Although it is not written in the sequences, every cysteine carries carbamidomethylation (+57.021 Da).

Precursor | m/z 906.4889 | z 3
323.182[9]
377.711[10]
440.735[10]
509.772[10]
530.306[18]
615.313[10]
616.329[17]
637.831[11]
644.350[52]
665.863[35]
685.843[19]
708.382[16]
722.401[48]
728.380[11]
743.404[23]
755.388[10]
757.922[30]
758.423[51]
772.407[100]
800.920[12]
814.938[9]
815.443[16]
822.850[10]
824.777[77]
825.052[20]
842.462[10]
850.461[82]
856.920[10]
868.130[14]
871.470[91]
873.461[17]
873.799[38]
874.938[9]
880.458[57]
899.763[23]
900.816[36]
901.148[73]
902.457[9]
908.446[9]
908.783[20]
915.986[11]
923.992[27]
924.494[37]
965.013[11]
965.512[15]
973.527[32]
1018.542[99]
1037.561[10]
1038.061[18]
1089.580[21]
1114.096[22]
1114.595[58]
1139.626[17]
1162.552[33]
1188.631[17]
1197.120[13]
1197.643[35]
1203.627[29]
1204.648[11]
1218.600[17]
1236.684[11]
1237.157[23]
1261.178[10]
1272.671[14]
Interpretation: VPQN[+0.9840]GIRPPGIEALANAFVQNQNLR
Posterior probability: 0.95
PTMs: deamidation on N4
Chemical formula: C119H193N37O36
Share of listed intensity explained: 63%
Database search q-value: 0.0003
Stretches of unproven order: G5-A13, Q22-R25
Peaks accounted for: y8 2+ (509.772); y4 (530.306); y11 2+ (637.831); y5 (644.350); b13 2+ (665.863); b14 2+ (722.401); y6-NH3 (755.388); b15 2+ (757.922); b15 2+ 13C (758.423); y6 (772.407); b16 2+ (814.938); b16 2+ 13C (815.443); b17 2+ (850.461); y7 (871.470); y24 3+ (873.461); y24 3+ 13C (873.799); precursor-NH3 3+ (900.816); precursor-NH3 3+ 13C (901.148); b18 2+ (923.992); b18 2+ 13C (924.494); b19-NH3 2+ (965.013); b19-NH3 2+ 13C (965.512); b19 2+ (973.527); y8 (1018.542); b20 2+ (1037.561); b20 2+ 13C (1038.061); y9 (1089.580); y21 2+ (1139.626); y22-NH3 2+ (1188.631); y22 2+ (1197.120); y10 (1203.627); y23 2+ (1261.178)

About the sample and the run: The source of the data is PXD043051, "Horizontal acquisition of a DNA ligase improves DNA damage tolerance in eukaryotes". Organism(s): Adineta vaga. Bdelloid rotifer Adineta vaga was exposed to X-ray radiation and its soluble proteome was compared with non-irradiated animals at several times after irradiation. The aim was to find proteins induced by ionizing radiation, such as a horizontally acquired DNA ligase. The sample: material: whole animal soluble protein extract. The sample was digested using trypsin. The mass spectrometer used for acquisition was timsTOF Pro.